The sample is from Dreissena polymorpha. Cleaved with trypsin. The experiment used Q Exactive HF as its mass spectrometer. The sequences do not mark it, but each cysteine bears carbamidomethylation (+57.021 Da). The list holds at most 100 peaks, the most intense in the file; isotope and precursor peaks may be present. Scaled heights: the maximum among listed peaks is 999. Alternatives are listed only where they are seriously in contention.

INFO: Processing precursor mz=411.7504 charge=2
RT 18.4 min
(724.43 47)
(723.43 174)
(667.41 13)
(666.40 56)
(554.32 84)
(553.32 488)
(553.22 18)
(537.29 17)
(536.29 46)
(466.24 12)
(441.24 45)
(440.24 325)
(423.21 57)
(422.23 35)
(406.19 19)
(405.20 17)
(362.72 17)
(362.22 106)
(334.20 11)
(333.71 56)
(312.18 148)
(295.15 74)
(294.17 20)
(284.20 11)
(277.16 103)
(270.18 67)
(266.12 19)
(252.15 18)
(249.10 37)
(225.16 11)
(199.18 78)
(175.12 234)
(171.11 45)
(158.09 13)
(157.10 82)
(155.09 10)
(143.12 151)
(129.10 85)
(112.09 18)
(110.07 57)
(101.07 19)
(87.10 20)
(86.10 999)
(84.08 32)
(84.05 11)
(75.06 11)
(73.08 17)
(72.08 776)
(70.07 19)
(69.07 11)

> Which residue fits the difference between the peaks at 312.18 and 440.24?
A gap of 128.06 fits glutamine (Q), residue mass 128.06.

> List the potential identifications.
VGIIQHR - confident

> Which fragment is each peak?
86.10 = immonium L/I; 72.08 = immonium V; 553.32 = y4; 440.24 = y3; 175.12 = y1; 723.43 = y6; 143.12 = internal GI-CO; 312.18 = y2; 362.22 = y6 2+; 277.16 = y4 2+; 129.10 = a2; 554.32 = y4 isotope; 157.10 = b2; 295.15 = y2-NH3; 270.18 = b3; 110.07 = immonium H; 423.21 = y3-NH3; 333.71 = y5 2+; 666.40 = y5; 724.43 = y6 isotope; 536.29 = y4-NH3; 171.11 = internal GI; 441.24 = y3 isotope; 422.23 = y3-H2O; 294.17 = y2-H2O; 87.10 = immonium L/I isotope; 266.12 = internal QH; 101.07 = immonium Q; 112.09 = immonium R-NH3; 362.72 = y6 2+ isotope; 73.08 = immonium V isotope; 158.09 = y1-NH3; 667.41 = y5 isotope; 84.05 = immonium Q-NH3; 334.20 = y5 2+ isotope; 284.20 = internal GII

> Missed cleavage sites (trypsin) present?
No.

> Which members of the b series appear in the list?
b2 and b3.